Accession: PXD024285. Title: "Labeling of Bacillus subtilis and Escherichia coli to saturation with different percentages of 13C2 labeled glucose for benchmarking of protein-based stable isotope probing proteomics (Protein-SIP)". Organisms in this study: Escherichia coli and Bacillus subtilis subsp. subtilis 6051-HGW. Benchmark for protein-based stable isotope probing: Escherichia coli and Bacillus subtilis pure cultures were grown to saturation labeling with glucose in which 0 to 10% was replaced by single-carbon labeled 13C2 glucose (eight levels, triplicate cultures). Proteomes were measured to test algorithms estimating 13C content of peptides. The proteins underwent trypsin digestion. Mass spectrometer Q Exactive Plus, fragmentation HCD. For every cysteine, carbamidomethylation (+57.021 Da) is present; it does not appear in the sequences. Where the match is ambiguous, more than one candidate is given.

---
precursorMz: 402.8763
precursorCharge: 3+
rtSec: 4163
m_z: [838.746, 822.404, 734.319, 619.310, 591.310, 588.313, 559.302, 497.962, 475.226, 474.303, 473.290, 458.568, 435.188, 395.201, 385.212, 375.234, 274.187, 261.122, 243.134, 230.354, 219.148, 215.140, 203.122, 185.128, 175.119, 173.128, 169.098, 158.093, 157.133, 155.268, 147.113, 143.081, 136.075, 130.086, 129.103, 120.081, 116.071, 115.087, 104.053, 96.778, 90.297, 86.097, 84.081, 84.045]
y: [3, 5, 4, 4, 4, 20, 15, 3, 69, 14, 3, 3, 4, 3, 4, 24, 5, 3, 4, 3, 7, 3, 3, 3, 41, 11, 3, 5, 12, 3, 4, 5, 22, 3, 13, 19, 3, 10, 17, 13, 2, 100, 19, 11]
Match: AAIEYAIANDR (confidence 95%)
PTMs: none; Molecular formula: C52H83N15O18; Calculated mass: 1205.6041 Da; Matched intensity: 61%; Bonds covered: 5 of 10; Taxon: Escherichia coli; Order not fixed by the main ion series: I3-E4, Y5-A6, A8-D10
Peak identities: 175.119 is y(1); 475.226 is y(4); 588.313 is y(5); 822.404 is y(7); 143.081 is b(2); 385.212 is b(4); 619.310 is b(6); 158.093 is y(1)-NH3; 115.087 is a(2); 591.310 is a(6); 157.133 is int. AI-CO; 185.128 is int. AI; 215.140 is int. IE-CO; 243.134 is int. IE; 84.045 is imm E-H2O; 86.097 is imm L/I; 136.075 is imm Y